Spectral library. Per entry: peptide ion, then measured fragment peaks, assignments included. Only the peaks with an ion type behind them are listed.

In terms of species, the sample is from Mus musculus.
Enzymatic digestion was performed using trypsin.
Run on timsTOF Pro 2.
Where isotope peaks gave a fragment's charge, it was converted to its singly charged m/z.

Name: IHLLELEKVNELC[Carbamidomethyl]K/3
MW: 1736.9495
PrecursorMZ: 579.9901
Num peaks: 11
307.138 1 y2
364.229 2 b3
606.357 2 b5
663.319 2 y5
735.407 4 y12-18(2+)
762.385 2 y6
848.480 2 b7
1431.817 1 b12
1487.806 16 y12
1624.868 19 y13
1737.952 100 precursor
Est. probability: 99%

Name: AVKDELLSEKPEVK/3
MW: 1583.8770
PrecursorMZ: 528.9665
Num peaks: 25
246.180 4 y2
326.170 5 internal PEV
357.214 4 y3-18
358.159 5 internal DEL
408.726 5 y7(2+)
414.232 8 b4
454.260 8 y4-18
472.271 46 y4
486.257 6 internal KDEL
543.274 15 b5
600.365 18 y5
638.353 4 b6-18
656.358 42 b6
729.409 7 y6
769.443 9 b7
798.435 3 y7-18
816.443 49 y7
929.528 15 y8
1153.635 4 y10-18
1286.683 28 y11
1321.700 5 b12-18
1397.747 6 y12-17
1414.777 96 y12
1513.840 11 y13
1584.881 100 precursor
Est. probability: 99%